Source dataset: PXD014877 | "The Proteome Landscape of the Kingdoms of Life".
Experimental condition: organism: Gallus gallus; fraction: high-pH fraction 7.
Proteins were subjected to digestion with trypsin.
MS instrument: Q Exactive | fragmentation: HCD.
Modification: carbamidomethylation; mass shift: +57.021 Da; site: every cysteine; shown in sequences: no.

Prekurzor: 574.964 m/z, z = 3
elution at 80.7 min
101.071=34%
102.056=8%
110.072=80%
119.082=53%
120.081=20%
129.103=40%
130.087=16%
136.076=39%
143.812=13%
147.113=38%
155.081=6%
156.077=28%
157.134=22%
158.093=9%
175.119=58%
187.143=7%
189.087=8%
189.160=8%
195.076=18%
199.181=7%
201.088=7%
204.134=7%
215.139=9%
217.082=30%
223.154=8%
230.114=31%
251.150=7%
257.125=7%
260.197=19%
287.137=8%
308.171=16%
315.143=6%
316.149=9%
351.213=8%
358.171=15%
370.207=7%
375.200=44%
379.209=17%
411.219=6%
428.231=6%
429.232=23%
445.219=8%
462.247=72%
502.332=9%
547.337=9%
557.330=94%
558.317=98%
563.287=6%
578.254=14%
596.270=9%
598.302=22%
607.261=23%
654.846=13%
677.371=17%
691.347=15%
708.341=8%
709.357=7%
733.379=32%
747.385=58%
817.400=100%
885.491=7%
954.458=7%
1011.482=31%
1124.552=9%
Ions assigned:
m/z 175.119: y1 +R
m/z 607.261: y6
m/z 817.400: y8 +PL
m/z 954.458: y9 +H
m/z 1011.482: y10 +G
m/z 1124.552: y11 +L
m/z 598.302: y12²⁺ +A
m/z 654.846: y13²⁺ +I
m/z 747.385: y16²⁺ +GGA
m/z 230.114: b2 +TQ
m/z 287.137: b3 +G
m/z 158.093: y1-NH3
m/z 308.171: internal LGH
m/z 379.209: internal ALGH
m/z 101.071: immonium Q
m/z 110.072: immonium H
Shortlist:
  TQGGAIALGHPLGASGCR (confidence 99%)
Mods: only the fixed ones | Elemental formula: C71H119N25O23S | Monoisotopic mass: 1721.8631 Da | Matched intensity: 35% | Backbone bonds with an ion: 10 of 17 | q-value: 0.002 | From protein: Acetyl-CoA acetyltransferase 2 (ACAT2, A0A8V0XH76) | Protein positions: 407-424 | Precursor neutral mass: 1721.870 Da